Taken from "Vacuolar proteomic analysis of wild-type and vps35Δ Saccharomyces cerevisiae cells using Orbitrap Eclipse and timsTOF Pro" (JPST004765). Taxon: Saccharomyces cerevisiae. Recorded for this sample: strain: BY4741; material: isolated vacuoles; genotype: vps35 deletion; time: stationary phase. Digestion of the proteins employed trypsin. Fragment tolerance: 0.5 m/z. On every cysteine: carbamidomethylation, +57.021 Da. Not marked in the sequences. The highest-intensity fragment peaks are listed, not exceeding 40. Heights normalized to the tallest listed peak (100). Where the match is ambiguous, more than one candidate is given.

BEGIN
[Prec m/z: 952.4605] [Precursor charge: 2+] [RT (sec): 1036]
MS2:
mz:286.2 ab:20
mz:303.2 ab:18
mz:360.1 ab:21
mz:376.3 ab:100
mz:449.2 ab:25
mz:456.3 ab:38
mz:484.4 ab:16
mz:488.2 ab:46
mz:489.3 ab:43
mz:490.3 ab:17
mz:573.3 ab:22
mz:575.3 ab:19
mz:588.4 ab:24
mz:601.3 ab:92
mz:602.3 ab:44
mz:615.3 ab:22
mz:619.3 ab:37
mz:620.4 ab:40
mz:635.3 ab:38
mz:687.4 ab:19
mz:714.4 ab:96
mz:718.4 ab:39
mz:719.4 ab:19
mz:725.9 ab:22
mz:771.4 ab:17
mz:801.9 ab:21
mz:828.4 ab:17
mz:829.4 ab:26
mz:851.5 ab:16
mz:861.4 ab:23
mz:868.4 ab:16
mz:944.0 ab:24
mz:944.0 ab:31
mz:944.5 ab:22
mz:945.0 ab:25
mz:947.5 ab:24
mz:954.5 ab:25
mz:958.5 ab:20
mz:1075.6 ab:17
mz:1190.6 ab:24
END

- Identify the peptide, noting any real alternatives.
  SDVGELIDQDDEVITQK
Estimated confidence: near certain

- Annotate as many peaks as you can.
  {"376.3": "y3", "488.2": "b5", "489.3": "y4", "490.3": "y4 M+1", "573.3": "a6", "588.4": "y5", "601.3": "b6", "602.3": "b6 M+1", "714.4": "b7", "801.9": "y14++", "829.4": "b8", "851.5": "y15++", "947.5": "y8", "1075.6": "y9", "1190.6": "y10"}

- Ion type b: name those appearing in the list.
  b5, b6, b7 and b8.